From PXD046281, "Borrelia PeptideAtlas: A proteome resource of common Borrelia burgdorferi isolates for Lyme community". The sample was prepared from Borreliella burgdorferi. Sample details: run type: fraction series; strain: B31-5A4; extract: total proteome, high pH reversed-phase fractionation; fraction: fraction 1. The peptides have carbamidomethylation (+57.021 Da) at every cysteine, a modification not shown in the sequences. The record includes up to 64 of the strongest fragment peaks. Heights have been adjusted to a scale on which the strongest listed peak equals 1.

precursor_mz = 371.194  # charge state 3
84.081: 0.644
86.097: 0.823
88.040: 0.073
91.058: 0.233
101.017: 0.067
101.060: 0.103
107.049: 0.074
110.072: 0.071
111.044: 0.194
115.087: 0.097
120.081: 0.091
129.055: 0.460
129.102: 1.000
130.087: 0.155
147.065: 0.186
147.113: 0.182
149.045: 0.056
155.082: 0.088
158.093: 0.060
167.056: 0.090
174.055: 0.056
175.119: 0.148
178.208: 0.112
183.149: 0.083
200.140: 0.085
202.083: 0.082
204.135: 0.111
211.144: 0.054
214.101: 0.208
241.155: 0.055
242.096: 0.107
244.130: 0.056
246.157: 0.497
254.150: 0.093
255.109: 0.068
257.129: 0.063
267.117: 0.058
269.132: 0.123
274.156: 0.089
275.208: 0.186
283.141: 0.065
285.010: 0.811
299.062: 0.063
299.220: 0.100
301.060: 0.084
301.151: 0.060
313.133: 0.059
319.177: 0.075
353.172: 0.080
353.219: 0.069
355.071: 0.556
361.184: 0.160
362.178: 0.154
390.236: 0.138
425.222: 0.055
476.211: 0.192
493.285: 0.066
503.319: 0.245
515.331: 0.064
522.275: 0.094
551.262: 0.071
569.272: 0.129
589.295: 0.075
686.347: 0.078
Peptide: no peptide assigned
Measured neutral mass: 1110.560 Da